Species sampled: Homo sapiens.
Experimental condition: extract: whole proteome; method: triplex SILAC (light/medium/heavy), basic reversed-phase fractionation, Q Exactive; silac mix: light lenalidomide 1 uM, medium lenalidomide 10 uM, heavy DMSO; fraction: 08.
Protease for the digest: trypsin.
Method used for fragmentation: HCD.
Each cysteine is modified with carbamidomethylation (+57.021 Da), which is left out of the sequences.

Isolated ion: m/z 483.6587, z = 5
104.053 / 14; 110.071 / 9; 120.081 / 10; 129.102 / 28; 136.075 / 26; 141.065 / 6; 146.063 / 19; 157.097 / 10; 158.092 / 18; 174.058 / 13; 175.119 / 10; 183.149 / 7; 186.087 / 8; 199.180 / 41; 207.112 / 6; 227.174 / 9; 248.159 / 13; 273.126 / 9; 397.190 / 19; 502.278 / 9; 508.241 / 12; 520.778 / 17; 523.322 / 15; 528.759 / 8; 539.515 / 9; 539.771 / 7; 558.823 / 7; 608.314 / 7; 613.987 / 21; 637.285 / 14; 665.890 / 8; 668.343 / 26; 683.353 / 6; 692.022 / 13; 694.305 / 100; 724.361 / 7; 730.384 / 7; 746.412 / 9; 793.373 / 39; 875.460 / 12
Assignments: 110.071 [H immonium], 136.075 [Y immonium], 158.092 [y1-17], 175.119 [y1], 199.180 [a2], 227.174 [b2], 502.278 [y8^2+], 558.823 [y9^2+], 613.987 [y15^3+], 665.890 [y11^2+], 668.343 [y16^3+], 692.022 [y17^3+], 746.412 [y6], 875.460 [y7]
Interpretation: LLNAYDEHQTLLKEQDSLKR [99%]
Calculated mass: 2413.2601 Da; Mass error: -1.2 ppm; Explained intensity: 35%; Bonds covered: 10 of 19; From protein: Pre-mRNA-processing factor 39 (PRPF39, Q86UA1); Protein positions: 587-606; Species: Homo sapiens; Residues the ladder does not order: D6-Q9, T10-L11, Q15-K19